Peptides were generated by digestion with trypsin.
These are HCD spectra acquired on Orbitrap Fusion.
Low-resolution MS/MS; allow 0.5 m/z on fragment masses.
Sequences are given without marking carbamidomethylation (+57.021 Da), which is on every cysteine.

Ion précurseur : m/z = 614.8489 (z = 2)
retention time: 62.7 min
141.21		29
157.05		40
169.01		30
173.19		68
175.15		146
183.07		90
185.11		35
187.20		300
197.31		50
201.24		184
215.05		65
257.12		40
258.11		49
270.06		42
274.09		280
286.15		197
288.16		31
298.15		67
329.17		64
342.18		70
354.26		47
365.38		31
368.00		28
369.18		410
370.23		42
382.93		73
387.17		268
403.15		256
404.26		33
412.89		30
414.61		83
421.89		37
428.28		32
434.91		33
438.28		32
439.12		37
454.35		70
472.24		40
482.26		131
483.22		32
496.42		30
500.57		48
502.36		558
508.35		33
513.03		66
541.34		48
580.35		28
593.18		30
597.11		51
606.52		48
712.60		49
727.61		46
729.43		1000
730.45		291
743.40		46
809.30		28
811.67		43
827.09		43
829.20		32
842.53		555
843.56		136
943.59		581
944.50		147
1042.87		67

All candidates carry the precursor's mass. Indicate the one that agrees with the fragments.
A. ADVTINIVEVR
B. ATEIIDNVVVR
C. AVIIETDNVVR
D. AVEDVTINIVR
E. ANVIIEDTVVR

Option A, ADVTINIVEVR. Matched b and y ions by option: 16 for A, 4 for B, 2 for C, 4 for D and 3 for E.

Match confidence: 0.99
Fragment matches: 729.43 = y6 | 943.59 = y8 | 502.36 = y4 | 842.53 = y7 | 369.18 = b4-H2O | 187.20 = b2 | 730.45 = y6 iso1 | 274.09 = y2 | 387.17 = b4 | 403.15 = y3 | 286.15 = b3 | 944.50 = y8 iso1 | 175.15 = y1 | 843.56 = y7 iso1 | 482.26 = b5-H2O | 258.11 = a3 | 257.12 = y2-NH3 | 157.05 = y1-H2O | 421.89 = y7^2+ | 404.26 = y3 iso1 | 483.22 = b5-H2O iso1 | 365.38 = y6^2+ | 169.01 = b2-H2O